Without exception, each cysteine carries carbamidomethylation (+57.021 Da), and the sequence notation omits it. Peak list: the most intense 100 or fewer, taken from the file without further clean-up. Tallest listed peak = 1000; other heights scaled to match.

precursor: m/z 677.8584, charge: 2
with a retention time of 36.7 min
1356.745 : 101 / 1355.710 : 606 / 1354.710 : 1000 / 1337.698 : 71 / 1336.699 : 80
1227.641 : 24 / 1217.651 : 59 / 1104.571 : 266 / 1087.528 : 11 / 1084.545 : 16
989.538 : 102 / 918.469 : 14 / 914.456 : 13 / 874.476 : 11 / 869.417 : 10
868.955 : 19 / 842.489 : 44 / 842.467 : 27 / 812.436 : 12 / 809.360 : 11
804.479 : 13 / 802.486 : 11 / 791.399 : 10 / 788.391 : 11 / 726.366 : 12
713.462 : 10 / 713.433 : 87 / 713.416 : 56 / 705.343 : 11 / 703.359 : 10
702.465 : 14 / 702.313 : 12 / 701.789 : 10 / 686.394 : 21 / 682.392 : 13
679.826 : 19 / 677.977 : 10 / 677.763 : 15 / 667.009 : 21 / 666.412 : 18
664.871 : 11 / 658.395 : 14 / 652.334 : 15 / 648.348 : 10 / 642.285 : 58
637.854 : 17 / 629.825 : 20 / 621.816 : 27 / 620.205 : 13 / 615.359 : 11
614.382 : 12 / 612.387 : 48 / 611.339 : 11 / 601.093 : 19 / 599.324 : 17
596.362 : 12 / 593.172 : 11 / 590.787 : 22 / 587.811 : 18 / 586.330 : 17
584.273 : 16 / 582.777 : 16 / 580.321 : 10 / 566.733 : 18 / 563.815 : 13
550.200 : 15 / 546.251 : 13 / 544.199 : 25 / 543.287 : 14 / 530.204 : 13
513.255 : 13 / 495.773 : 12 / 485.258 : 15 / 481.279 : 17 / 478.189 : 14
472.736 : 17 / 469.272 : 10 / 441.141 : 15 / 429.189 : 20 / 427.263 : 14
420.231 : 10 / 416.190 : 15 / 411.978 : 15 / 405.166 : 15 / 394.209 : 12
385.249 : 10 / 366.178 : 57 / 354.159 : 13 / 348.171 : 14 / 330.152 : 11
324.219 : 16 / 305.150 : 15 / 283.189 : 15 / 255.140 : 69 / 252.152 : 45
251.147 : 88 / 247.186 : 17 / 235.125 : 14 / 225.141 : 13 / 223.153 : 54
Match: LHDLIEMAREK, tentative, 60% / anything else, tentative, 40%
Fragment matches:
ion	m/z
precursor	1354.71
precursor isotope	1355.71
y(9)	1104.57
y(8)	989.54
b(2)	251.15
b(3)	366.18
a(2)	223.15
b(3)-H2O	348.17
y(9)-NH3	1087.53

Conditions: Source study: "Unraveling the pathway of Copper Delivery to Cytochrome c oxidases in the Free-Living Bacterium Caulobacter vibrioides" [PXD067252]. The biological material was derived from Caulobacter vibrioides NA1000. Recorded for this sample: strain: NA1000; material: whole cells. Digestion: trypsin. Data acquired on timsTOF Pro.